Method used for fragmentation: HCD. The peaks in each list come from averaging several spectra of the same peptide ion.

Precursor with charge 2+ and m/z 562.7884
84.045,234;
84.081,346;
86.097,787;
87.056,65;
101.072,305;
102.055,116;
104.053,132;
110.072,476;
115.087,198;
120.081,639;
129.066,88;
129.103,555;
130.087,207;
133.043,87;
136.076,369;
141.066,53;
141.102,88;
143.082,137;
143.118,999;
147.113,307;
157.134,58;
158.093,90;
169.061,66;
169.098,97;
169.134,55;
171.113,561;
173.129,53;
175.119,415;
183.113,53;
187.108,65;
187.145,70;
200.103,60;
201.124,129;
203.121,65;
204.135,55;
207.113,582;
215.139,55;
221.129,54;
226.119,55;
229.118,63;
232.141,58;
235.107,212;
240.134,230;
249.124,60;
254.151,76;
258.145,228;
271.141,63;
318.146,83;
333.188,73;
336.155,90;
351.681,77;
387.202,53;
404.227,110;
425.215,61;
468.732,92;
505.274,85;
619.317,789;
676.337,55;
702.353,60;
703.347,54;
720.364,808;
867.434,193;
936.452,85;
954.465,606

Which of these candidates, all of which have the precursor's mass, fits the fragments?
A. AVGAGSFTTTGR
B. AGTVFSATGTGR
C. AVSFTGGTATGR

Option: C; peptide: AVSFTGGTATGR.

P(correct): 99%
Fragment ions: y1 (175.119) | y2 (232.141) | y3 (333.188) | y4 (404.227) | y5 (505.274) | y7 (619.317) | y8 (720.364) | y9 (867.434) | y10 (954.465) | b2 (171.113) | b3 (258.145) | y1-NH3 (158.093) | y8-H2O (702.353) | y8-H2O²⁺ (351.681) | y9-H2O²⁺ (425.215) | y10-H2O (936.452) | y10-H2O²⁺ (468.732) | b3-H2O (240.134) | b4-H2O (387.202) | b8-H2O (703.347) | a2 (143.118) | VS-H2O internal (169.098) | VS internal (187.108) | SF-CO internal (207.113) | FT-CO internal (221.129) | SF internal (235.107) | FT internal (249.124) | SFT-H2O internal (318.146) | SFT internal (336.155) | immonium F (120.081)